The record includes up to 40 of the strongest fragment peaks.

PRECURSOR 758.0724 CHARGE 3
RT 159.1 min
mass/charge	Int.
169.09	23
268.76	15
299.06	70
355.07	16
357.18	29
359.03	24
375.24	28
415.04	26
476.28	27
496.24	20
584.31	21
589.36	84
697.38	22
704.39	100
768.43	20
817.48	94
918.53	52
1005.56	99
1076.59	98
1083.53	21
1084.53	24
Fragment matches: 375.24: y3 | 476.28: y4 | 589.36: y5 | 704.39: y6 | 817.48: y7 | 918.53: y8 | 1005.56: y9 | 1076.59: y10 | 357.18: b3 | 584.31: b6 | 697.38: b7 | 768.43: b8 | 1083.53: b11 | 496.24: b5-NH3 | 1084.53: b11+i
Candidates: {"QDLVGALAADEIASTLDLTSIR": "99%"}
PTMs: none; Molecular formula: C97H166N26O36; Calculated mass: 2271.1958 Da; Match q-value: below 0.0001; Protein: ADP-ribosylation factor-like protein 3 (ARL3, A8ISN6); Residues: 127-148; Observed mass: 2271.195 Da; Residues the ladder does not order: Q1-L3, V4-A6, A9-E11, S20-R22

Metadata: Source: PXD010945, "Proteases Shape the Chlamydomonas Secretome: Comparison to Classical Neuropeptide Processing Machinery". Source species: Chlamydomonas reinhardtii. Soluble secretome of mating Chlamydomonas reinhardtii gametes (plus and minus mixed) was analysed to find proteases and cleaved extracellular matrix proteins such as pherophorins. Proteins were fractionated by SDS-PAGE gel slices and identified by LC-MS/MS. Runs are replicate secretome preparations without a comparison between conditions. Sample conditions: material: soluble secretome of mating gametes; extract: SDS-PAGE gel slice, tryptic digest. The proteins underwent trypsin digestion. Recorded on Orbitrap Fusion.